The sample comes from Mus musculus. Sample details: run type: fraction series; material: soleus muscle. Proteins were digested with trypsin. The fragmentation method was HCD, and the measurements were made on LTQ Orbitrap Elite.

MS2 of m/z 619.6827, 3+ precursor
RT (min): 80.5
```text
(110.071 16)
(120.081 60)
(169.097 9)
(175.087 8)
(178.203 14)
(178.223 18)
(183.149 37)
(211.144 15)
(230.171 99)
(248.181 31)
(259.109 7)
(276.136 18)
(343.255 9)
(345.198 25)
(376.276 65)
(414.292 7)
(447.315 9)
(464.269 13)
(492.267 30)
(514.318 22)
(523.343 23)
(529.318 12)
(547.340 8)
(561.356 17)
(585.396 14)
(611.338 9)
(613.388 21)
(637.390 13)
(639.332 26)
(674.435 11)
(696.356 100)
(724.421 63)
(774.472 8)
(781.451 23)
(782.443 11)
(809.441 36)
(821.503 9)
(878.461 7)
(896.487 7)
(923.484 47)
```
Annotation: 376.276 [y1 +K(+229.16)], 523.343 [y2 +F], 637.390 [y3 +N], 724.421 [y4 +S], 345.198 [b1 +(+229.16)-D], 492.267 [b2 +F], 639.332 [b3 +F], 696.356 [b4 +G], 809.441 [b5 +I], 923.484 [b6 +N], 464.269 [a2], 611.338 [a3], 781.451 [a5], 183.149 [PI-28 internal], 211.144 [PI internal], 120.081 [imm F], 230.171 [intact tag]
Putative IDs: {"(+229.16)-DFFGINPISNFK(+229.16)": "near certain"}
Molecular formula: C83[13C]8H135N17[15N]2O22 | Theoretical neutral mass: 1856.0238 Da | Error: +1.3 ppm | Explained intensity: 70% | Bonds covered: 10 of 11 | Source protein: Sarcalumenin (Srl, Q7TQ48) | Protein positions: 402-413